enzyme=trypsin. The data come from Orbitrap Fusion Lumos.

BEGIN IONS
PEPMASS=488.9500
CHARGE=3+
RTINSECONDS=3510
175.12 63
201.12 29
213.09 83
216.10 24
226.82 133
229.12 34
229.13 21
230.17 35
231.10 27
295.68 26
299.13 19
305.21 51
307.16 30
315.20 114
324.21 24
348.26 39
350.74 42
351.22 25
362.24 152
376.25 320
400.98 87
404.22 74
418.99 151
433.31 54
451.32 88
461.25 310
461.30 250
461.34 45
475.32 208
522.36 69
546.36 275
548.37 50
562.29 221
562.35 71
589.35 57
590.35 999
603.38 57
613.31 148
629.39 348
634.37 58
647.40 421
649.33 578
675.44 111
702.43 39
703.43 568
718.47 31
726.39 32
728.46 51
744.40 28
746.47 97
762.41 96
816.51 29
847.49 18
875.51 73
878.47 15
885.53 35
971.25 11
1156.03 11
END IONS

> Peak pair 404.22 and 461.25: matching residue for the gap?
The spacing of 57.03 matches glycine (G), whose residue mass is 57.02.

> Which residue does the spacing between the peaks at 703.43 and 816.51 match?
A gap of 113.08 fits leucine or isoleucine (L/I), residue mass 113.08.

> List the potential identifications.
[TMTpro]-GVELLSTGGTAR (99%)

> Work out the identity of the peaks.
175.12 [y1]; 201.12 [internal-LS]; 216.10 [internal-TGG]; 229.12 [internal-VE]; 229.13 [y2-NH3]; 305.21 [tag ion]; 362.24 [b1]; 404.22 [y4]; 433.31 [a2]; 461.25 [y5]; 461.30 [b2]; 562.29 [y6]; 562.35 [a3]; 590.35 [b3]; 649.33 [y7]; 675.44 [a4]; 703.43 [b4]; 744.40 [y8-H2O]; 762.41 [y8]; 816.51 [b5]; 885.53 [b6-H2O]

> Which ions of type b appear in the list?
b1, b2, b3, b4 and b5.

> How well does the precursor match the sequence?
Referenced to the computed m/z of 488.9496, the error is +0.9 ppm.